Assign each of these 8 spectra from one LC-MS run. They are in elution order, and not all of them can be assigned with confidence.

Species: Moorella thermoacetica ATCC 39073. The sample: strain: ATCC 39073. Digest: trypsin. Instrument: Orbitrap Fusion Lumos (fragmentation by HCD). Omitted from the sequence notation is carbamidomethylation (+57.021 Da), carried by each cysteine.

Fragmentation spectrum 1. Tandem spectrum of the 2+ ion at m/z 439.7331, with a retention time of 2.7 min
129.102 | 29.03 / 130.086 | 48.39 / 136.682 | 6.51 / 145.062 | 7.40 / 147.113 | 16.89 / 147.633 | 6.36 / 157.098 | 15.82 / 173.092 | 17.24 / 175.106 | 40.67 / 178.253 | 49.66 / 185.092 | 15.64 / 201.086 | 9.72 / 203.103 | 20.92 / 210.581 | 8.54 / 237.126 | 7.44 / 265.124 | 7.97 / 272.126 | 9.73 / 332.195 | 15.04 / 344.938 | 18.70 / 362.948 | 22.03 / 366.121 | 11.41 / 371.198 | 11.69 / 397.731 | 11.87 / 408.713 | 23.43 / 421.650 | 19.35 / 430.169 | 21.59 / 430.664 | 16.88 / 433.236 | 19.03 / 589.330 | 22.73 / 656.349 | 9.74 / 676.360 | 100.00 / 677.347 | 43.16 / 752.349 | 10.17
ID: TTSGVTGQK
ID confidence: confident
Runners-up: n/a
PTMs: none | Calculated monoisotopic mass: 877.4505 Da | Neutral mass: 877.452 Da
Assignments:
129.102 | 29.03 = y1-H2O / 130.086 | 48.39 = y1-NH3 / 136.682 | 6.51 = ? / 145.062 | 7.40 = int. SG / 147.113 | 16.89 = y1 / 147.633 | 6.36 = ? / 157.098 | 15.82 = int. GV / 173.092 | 17.24 = ? / 175.106 | 40.67 = a2 / 178.253 | 49.66 = ? / 185.092 | 15.64 = b2-H2O / 201.086 | 9.72 = ? / 203.103 | 20.92 = b2 / 210.581 | 8.54 = ? / 237.126 | 7.44 = ? / 265.124 | 7.97 = ? / 272.126 | 9.73 = b3-H2O / 332.195 | 15.04 = y3 / 344.938 | 18.70 = ? / 362.948 | 22.03 = ? / 366.121 | 11.41 = ? / 371.198 | 11.69 = ? / 397.731 | 11.87 = ? / 408.713 | 23.43 = ? / 421.650 | 19.35 = ? / 430.169 | 21.59 = ? / 430.664 | 16.88 = ? / 433.236 | 19.03 = y4 / 589.330 | 22.73 = y6 / 656.349 | 9.74 = ? / 676.360 | 100.00 = y7 / 677.347 | 43.16 = ? / 752.349 | 10.17 = ?

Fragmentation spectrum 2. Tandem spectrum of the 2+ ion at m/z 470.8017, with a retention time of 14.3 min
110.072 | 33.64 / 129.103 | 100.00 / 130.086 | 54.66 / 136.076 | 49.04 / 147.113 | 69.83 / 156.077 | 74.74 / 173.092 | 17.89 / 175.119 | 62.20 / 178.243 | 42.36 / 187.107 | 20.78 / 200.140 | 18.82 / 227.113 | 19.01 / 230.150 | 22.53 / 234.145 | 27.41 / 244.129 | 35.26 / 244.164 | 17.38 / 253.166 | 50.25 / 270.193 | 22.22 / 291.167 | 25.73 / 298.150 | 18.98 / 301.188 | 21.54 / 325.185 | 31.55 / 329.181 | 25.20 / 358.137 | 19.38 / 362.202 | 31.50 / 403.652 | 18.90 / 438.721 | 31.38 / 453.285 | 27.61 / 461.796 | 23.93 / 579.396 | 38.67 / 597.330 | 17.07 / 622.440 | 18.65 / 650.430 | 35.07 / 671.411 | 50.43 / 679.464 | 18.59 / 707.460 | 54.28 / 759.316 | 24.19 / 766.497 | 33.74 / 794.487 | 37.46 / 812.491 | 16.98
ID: LRPLVAGSK
ID confidence: confident
Runners-up: n/a
PTMs: none | Calculated monoisotopic mass: 939.5866 Da | Neutral mass: 939.589 Da
Assignments:
110.072 | 33.64 = ? / 129.103 | 100.00 = y1-H2O / 130.086 | 54.66 = y1-NH3 / 136.076 | 49.04 = ? / 147.113 | 69.83 = y1 / 156.077 | 74.74 = ? / 173.092 | 17.89 = y4-NH3++ / 175.119 | 62.20 = ? / 178.243 | 42.36 = ? / 187.107 | 20.78 = ? / 200.140 | 18.82 = ? / 227.113 | 19.01 = ? / 230.150 | 22.53 = ? / 234.145 | 27.41 = y2 / 244.129 | 35.26 = ? / 244.164 | 17.38 = ? / 253.166 | 50.25 = b2-NH3 / 270.193 | 22.22 = b2 / 291.167 | 25.73 = y3 / 298.150 | 18.98 = ? / 301.188 | 21.54 = ? / 325.185 | 31.55 = ? / 329.181 | 25.20 = ? / 358.137 | 19.38 = ? / 362.202 | 31.50 = y4 / 403.652 | 18.90 = ? / 438.721 | 31.38 = ? / 453.285 | 27.61 = ? / 461.796 | 23.93 = p-H2O++ / 579.396 | 38.67 = b5 / 597.330 | 17.07 = ? / 622.440 | 18.65 = a6 / 650.430 | 35.07 = b6 / 671.411 | 50.43 = y7 / 679.464 | 18.59 = a7 / 707.460 | 54.28 = b7 / 759.316 | 24.19 = ? / 766.497 | 33.74 = a8 / 794.487 | 37.46 = b8 / 812.491 | 16.98 = ?

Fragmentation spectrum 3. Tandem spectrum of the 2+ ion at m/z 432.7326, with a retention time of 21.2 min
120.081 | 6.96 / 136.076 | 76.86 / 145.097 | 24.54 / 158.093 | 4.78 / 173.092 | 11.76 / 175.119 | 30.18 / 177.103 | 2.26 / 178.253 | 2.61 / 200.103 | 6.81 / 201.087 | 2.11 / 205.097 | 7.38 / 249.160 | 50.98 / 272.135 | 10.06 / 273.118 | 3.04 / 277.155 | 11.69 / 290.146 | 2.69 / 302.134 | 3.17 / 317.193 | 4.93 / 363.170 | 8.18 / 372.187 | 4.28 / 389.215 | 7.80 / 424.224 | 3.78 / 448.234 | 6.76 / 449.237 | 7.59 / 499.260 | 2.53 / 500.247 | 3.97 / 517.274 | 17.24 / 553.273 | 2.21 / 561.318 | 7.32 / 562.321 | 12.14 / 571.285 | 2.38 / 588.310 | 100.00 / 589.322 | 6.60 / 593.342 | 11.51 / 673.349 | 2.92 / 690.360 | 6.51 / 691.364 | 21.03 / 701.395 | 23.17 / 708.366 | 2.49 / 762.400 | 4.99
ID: YLAQVDR
ID confidence: confident
Runners-up: n/a
PTMs: none | Calculated monoisotopic mass: 863.4501 Da | Neutral mass: 863.451 Da
Assignments:
120.081 | 6.96 = ? / 136.076 | 76.86 = immonium Y / 145.097 | 24.54 = ? / 158.093 | 4.78 = y1-NH3 / 173.092 | 11.76 = ? / 175.119 | 30.18 = y1 / 177.103 | 2.26 = ? / 178.253 | 2.61 = ? / 200.103 | 6.81 = int. AQ / 201.087 | 2.11 = ? / 205.097 | 7.38 = ? / 249.160 | 50.98 = a2 / 272.135 | 10.06 = y2-H2O / 273.118 | 3.04 = y2-NH3 / 277.155 | 11.69 = b2 / 290.146 | 2.69 = y2 / 302.134 | 3.17 = ? / 317.193 | 4.93 = ? / 363.170 | 8.18 = ? / 372.187 | 4.28 = y3-NH3 / 389.215 | 7.80 = y3 / 424.224 | 3.78 = p-NH3++ / 448.234 | 6.76 = ? / 449.237 | 7.59 = ? / 499.260 | 2.53 = y4-H2O / 500.247 | 3.97 = y4-NH3 / 517.274 | 17.24 = y4 / 553.273 | 2.21 = ? / 561.318 | 7.32 = ? / 562.321 | 12.14 = ? / 571.285 | 2.38 = y5-NH3 / 588.310 | 100.00 = y5 / 589.322 | 6.60 = ? / 593.342 | 11.51 = ? / 673.349 | 2.92 = ? / 690.360 | 6.51 = ? / 691.364 | 21.03 = ? / 701.395 | 23.17 = y6 / 708.366 | 2.49 = ? / 762.400 | 4.99 = ?
Likely co-fragmented peptide: TAELMAAR, 2+, precursor 431.73. Ions: 173.092 is b2, 302.134 is b3, 317.193 is y3, 448.234 is y4, 561.318 is y5, 690.360 is y6

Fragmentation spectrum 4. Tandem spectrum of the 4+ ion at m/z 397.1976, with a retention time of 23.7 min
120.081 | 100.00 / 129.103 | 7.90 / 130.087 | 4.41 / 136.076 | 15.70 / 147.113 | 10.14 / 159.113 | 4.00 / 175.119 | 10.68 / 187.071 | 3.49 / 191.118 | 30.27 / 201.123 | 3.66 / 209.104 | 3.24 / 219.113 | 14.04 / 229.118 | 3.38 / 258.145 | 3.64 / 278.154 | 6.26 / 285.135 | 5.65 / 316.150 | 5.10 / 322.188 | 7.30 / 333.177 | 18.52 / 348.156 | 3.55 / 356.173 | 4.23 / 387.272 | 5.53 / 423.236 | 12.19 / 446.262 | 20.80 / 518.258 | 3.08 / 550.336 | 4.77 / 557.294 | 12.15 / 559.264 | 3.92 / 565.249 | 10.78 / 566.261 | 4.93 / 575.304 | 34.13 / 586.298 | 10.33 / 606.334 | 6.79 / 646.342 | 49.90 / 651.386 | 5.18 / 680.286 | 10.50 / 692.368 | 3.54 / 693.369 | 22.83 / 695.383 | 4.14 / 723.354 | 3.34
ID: FHALHEQHYTFR
ID confidence: confident
Runners-up: n/a
PTMs: none | Calculated monoisotopic mass: 1584.7586 Da | Neutral mass: 1584.761 Da
Assignments:
120.081 | 100.00 = immonium F / 129.103 | 7.90 = ? / 130.087 | 4.41 = ? / 136.076 | 15.70 = immonium Y / 147.113 | 10.14 = ? / 159.113 | 4.00 = ? / 175.119 | 10.68 = y1 / 187.071 | 3.49 = ? / 191.118 | 30.27 = ? / 201.123 | 3.66 = ? / 209.104 | 3.24 = ? / 219.113 | 14.04 = ? / 229.118 | 3.38 = ? / 258.145 | 3.64 = ? / 278.154 | 6.26 = ? / 285.135 | 5.65 = b2 / 316.150 | 5.10 = ? / 322.188 | 7.30 = y2 / 333.177 | 18.52 = ? / 348.156 | 3.55 = ? / 356.173 | 4.23 = b3 / 387.272 | 5.53 = ? / 423.236 | 12.19 = y3 / 446.262 | 20.80 = ? / 518.258 | 3.08 = ? / 550.336 | 4.77 = ? / 557.294 | 12.15 = ? / 559.264 | 3.92 = y8++ / 565.249 | 10.78 = ? / 566.261 | 4.93 = ? / 575.304 | 34.13 = ? / 586.298 | 10.33 = y4 / 606.334 | 6.79 = ? / 646.342 | 49.90 = ? / 651.386 | 5.18 = ? / 680.286 | 10.50 = ? / 692.368 | 3.54 = ? / 693.369 | 22.83 = ? / 695.383 | 4.14 = ? / 723.354 | 3.34 = y5
Likely co-fragmented peptide: FAELGEK, 2+, precursor 397.21. Ions: 147.113 is y1, 219.113 is b2, 333.177 is y3, 348.156 is b3, 446.262 is y4, 518.258 is b5, 575.304 is y5, 646.342 is y6

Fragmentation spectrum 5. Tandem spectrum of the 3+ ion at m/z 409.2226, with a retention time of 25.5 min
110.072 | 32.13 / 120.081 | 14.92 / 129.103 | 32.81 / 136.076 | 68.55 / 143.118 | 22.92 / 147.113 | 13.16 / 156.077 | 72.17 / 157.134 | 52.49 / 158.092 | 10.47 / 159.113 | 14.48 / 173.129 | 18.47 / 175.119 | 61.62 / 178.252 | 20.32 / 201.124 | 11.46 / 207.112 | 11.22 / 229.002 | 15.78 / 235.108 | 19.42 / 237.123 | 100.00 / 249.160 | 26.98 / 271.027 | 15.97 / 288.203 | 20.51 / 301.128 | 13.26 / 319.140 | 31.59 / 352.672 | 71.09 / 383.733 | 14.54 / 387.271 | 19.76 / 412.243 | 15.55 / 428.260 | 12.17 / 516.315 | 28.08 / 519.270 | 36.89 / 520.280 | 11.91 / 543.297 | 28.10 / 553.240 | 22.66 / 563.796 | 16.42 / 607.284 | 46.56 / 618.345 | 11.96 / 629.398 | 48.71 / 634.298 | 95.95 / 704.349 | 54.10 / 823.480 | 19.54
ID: VSSEGHLEVLR
ID confidence: confident
Runners-up: n/a
PTMs: none | Calculated monoisotopic mass: 1224.6463 Da | Neutral mass: 1224.646 Da
Assignments:
110.072 | 32.13 = immonium H / 120.081 | 14.92 = ? / 129.103 | 32.81 = ? / 136.076 | 68.55 = ? / 143.118 | 22.92 = ? / 147.113 | 13.16 = ? / 156.077 | 72.17 = ? / 157.134 | 52.49 = ? / 158.092 | 10.47 = y1-NH3 / 159.113 | 14.48 = a2 / 173.129 | 18.47 = ? / 175.119 | 61.62 = y1 / 178.252 | 20.32 = ? / 201.124 | 11.46 = ? / 207.112 | 11.22 = ? / 229.002 | 15.78 = ? / 235.108 | 19.42 = ? / 237.123 | 100.00 = ? / 249.160 | 26.98 = ? / 271.027 | 15.97 = ? / 288.203 | 20.51 = y2 / 301.128 | 13.26 = ? / 319.140 | 31.59 = ? / 352.672 | 71.09 = ? / 383.733 | 14.54 = y6++ / 387.271 | 19.76 = y3 / 412.243 | 15.55 = y7++ / 428.260 | 12.17 = ? / 516.315 | 28.08 = y4 / 519.270 | 36.89 = ? / 520.280 | 11.91 = y9++ / 543.297 | 28.10 = ? / 553.240 | 22.66 = ? / 563.796 | 16.42 = y10++ / 607.284 | 46.56 = ? / 618.345 | 11.96 = ? / 629.398 | 48.71 = y5 / 634.298 | 95.95 = ? / 704.349 | 54.10 = ? / 823.480 | 19.54 = y7

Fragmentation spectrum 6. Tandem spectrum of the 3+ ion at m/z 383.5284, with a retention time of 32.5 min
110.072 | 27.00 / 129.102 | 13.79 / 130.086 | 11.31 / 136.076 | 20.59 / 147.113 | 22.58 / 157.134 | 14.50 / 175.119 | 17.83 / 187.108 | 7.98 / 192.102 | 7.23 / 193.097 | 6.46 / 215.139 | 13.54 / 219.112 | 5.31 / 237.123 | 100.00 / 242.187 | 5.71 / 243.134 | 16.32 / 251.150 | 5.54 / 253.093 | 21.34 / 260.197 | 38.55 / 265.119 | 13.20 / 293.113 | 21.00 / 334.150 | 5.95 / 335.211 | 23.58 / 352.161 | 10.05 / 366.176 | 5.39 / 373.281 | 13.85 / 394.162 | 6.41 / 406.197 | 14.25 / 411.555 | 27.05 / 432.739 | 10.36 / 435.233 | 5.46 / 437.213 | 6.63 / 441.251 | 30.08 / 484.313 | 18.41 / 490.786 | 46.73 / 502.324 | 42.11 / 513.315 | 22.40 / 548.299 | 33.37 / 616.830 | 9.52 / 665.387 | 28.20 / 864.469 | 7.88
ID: STGSLDHYLR
ID confidence: tentative
Runners-up: n/a
Neutral mass: 1147.563 Da
Assignments:
110.072 | 27.00 = immonium H / 129.102 | 13.79 = ? / 130.086 | 11.31 = ? / 136.076 | 20.59 = immonium Y / 147.113 | 22.58 = ? / 157.134 | 14.50 = ? / 175.119 | 17.83 = y1 / 187.108 | 7.98 = ? / 192.102 | 7.23 = ? / 193.097 | 6.46 = ? / 215.139 | 13.54 = ? / 219.112 | 5.31 = ? / 237.123 | 100.00 = ? / 242.187 | 5.71 = ? / 243.134 | 16.32 = ? / 251.150 | 5.54 = ? / 253.093 | 21.34 = ? / 260.197 | 38.55 = ? / 265.119 | 13.20 = ? / 293.113 | 21.00 = ? / 334.150 | 5.95 = ? / 335.211 | 23.58 = ? / 352.161 | 10.05 = ? / 366.176 | 5.39 = ? / 373.281 | 13.85 = ? / 394.162 | 6.41 = ? / 406.197 | 14.25 = ? / 411.555 | 27.05 = ? / 432.739 | 10.36 = ? / 435.233 | 5.46 = ? / 437.213 | 6.63 = ? / 441.251 | 30.08 = ? / 484.313 | 18.41 = ? / 490.786 | 46.73 = ? / 502.324 | 42.11 = ? / 513.315 | 22.40 = ? / 548.299 | 33.37 = ? / 616.830 | 9.52 = ? / 665.387 | 28.20 = ? / 864.469 | 7.88 = ?

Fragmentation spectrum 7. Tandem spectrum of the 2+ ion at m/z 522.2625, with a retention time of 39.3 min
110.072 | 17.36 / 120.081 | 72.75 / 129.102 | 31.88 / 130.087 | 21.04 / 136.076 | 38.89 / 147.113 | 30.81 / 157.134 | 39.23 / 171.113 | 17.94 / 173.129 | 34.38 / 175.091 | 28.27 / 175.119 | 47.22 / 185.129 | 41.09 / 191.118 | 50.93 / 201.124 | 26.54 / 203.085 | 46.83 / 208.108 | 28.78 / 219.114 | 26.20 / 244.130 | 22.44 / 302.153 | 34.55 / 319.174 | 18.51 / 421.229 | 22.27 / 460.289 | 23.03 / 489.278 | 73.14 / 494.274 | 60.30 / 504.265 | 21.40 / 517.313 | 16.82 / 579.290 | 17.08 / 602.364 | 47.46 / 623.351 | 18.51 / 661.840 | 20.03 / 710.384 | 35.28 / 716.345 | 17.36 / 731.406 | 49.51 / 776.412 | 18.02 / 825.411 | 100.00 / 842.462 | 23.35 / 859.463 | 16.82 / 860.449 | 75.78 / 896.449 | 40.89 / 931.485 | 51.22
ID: FADSYVVSR
ID confidence: confident
Runners-up: n/a
PTMs: none | Calculated monoisotopic mass: 1042.5084 Da | Neutral mass: 1042.510 Da
Assignments:
110.072 | 17.36 = ? / 120.081 | 72.75 = immonium F / 129.102 | 31.88 = ? / 130.087 | 21.04 = ? / 136.076 | 38.89 = immonium Y / 147.113 | 30.81 = ? / 157.134 | 39.23 = ? / 171.113 | 17.94 = ? / 173.129 | 34.38 = ? / 175.091 | 28.27 = ? / 175.119 | 47.22 = y1 / 185.129 | 41.09 = ? / 191.118 | 50.93 = a2 / 201.124 | 26.54 = ? / 203.085 | 46.83 = ? / 208.108 | 28.78 = ? / 219.114 | 26.20 = b2 / 244.130 | 22.44 = ? / 302.153 | 34.55 = ? / 319.174 | 18.51 = ? / 421.229 | 22.27 = ? / 460.289 | 23.03 = y4 / 489.278 | 73.14 = ? / 494.274 | 60.30 = ? / 504.265 | 21.40 = ? / 517.313 | 16.82 = ? / 579.290 | 17.08 = ? / 602.364 | 47.46 = ? / 623.351 | 18.51 = y5 / 661.840 | 20.03 = ? / 710.384 | 35.28 = y6 / 716.345 | 17.36 = ? / 731.406 | 49.51 = ? / 776.412 | 18.02 = ? / 825.411 | 100.00 = y7 / 842.462 | 23.35 = ? / 859.463 | 16.82 = ? / 860.449 | 75.78 = ? / 896.449 | 40.89 = y8 / 931.485 | 51.22 = ?

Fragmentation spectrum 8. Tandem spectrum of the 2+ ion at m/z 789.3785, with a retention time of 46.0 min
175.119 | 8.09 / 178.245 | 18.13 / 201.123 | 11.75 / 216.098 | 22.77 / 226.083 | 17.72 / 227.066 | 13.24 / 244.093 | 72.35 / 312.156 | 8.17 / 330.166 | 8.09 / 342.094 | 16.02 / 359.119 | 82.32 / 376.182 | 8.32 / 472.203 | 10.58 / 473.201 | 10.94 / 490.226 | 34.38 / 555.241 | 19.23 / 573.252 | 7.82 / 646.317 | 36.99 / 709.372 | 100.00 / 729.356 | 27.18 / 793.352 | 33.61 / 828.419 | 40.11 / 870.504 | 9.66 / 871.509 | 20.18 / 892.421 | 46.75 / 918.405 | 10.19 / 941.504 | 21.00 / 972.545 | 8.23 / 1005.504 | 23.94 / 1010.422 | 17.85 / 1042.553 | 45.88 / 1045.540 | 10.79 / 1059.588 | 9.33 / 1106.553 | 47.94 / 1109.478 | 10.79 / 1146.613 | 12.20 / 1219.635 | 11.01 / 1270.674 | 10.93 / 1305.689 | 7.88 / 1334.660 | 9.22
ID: NEDITIVM[Oxidation]GVNNDK
ID confidence: confident
Runners-up: n/a
PTMs: oxidation on M8 | Calculated monoisotopic mass: 1576.7403 Da | Neutral mass: 1576.742 Da
Assignments:
175.119 | 8.09 = ? / 178.245 | 18.13 = ? / 201.123 | 11.75 = ? / 216.098 | 22.77 = a2 / 226.083 | 17.72 = b2-H2O / 227.066 | 13.24 = b2-NH3 / 244.093 | 72.35 = b2 / 312.156 | 8.17 = int. DIT-H2O / 330.166 | 8.09 = int. DIT / 342.094 | 16.02 = b3-NH3 / 359.119 | 82.32 = b3 / 376.182 | 8.32 = y3 / 472.203 | 10.58 = b4 / 473.201 | 10.94 = y4-NH3 / 490.226 | 34.38 = y4 / 555.241 | 19.23 = b5-H2O / 573.252 | 7.82 = b5 / 646.317 | 36.99 = y6 / 709.372 | 100.00 = ? / 729.356 | 27.18 = y7-CH4SO / 793.352 | 33.61 = y7 / 828.419 | 40.11 = y8-CH4SO / 870.504 | 9.66 = ? / 871.509 | 20.18 = ? / 892.421 | 46.75 = y8 / 918.405 | 10.19 = ? / 941.504 | 21.00 = y9-CH4SO / 972.545 | 8.23 = ? / 1005.504 | 23.94 = y9 / 1010.422 | 17.85 = ? / 1042.553 | 45.88 = y10-CH4SO / 1045.540 | 10.79 = ? / 1059.588 | 9.33 = ? / 1106.553 | 47.94 = y10 / 1109.478 | 10.79 = ? / 1146.613 | 12.20 = ? / 1219.635 | 11.01 = y11 / 1270.674 | 10.93 = ? / 1305.689 | 7.88 = ? / 1334.660 | 9.22 = y12